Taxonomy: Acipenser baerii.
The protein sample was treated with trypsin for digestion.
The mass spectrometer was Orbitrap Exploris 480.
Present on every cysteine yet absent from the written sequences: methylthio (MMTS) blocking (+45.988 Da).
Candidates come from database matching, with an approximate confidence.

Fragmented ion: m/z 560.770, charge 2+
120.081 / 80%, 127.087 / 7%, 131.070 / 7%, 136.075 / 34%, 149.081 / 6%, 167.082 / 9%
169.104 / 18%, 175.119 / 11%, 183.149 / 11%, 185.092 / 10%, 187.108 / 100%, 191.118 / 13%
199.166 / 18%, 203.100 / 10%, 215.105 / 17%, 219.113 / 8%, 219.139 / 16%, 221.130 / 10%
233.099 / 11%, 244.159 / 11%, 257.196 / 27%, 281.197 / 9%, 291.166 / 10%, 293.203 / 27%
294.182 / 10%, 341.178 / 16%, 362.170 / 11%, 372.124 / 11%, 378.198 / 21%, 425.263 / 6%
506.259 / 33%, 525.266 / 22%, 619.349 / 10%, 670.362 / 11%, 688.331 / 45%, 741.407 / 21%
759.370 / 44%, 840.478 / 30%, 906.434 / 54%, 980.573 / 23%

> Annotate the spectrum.
ion	m/z
y3	291.166
y4	378.198
y5	525.266
y6	688.331
y7	759.370
y8	906.434
b2	215.105
b3	362.170
a2	187.108
internal-FA-CO	191.118
internal-FA	219.113
Imm-F	120.081
Imm-Y	136.075

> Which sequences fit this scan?
DVFAYFSGSK
Conf.: 99%

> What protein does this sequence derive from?
Thioredoxin domain-containing protein 17 (EOD39_17191, A0A444V407, Acipenser ruthenus), residues 27 to 36; it is shared, with other genes numbering 1.

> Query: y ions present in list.
y3, y4, y5, y6, y7 and y8.